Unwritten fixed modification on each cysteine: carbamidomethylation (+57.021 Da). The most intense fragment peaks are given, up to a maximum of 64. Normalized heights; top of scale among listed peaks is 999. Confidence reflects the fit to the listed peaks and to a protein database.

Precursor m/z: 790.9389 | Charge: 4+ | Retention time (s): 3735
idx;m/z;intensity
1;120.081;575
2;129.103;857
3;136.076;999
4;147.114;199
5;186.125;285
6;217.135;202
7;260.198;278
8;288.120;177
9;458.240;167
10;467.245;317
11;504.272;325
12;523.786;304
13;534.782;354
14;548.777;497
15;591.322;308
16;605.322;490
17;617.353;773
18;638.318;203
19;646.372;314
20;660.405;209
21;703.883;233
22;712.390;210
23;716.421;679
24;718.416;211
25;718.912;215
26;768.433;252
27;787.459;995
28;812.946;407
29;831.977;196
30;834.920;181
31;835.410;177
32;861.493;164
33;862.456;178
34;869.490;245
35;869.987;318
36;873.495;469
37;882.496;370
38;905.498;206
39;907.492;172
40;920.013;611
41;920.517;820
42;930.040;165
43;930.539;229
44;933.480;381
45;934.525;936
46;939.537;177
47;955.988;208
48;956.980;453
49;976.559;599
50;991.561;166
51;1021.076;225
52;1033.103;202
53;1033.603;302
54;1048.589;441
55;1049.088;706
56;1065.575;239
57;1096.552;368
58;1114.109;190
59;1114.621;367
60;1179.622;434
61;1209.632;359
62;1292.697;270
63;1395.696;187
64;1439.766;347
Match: RKDFVSEAYLITLGKFINMFAVLDELK 50% / RKDFVSEAYLLTLGKFINMFAVLDELK 50%
The I/L forms fit the peaks equally well.
Measured neutral mass: 3159.726 Da
Interpreted peaks for the first candidate: 120.081: imm F; 129.103: y1-H2O; 136.076: imm Y; 147.114: y1; 186.125: internal GK; 260.198: y2; 288.120: internal SEA; 458.240: b8-H2O^2; 467.245: b8^2; 504.272: y4; 548.777: b9^2; 605.322: b10^2; 617.353: y5; 646.372: b5; 703.883: b12-NH3^2; 712.390: b12^2; 716.421: y6; 787.459: y7; 812.946: y14^2; 861.493: b15^2; 862.456: b7; 869.490: y15^2; 869.987: y15^2 isotope; 920.013: y16^2; 920.517: y16^2 isotope; 933.480: b8; 934.525: y8; 976.559: y17^2; 991.561: b17^2; 1033.103: y18^2; 1033.603: y18^2 isotope; 1048.589: b18^2; 1049.088: b18^2 isotope; 1065.575: y9; 1096.552: b9; 1114.109: b19^2; 1114.621: y19^2; 1179.622: y10; 1209.632: b10; 1292.697: y11; 1439.766: y12

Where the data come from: The sample was taken from Homo sapiens. The proteins underwent trypsin digestion. Fragmented using HCD.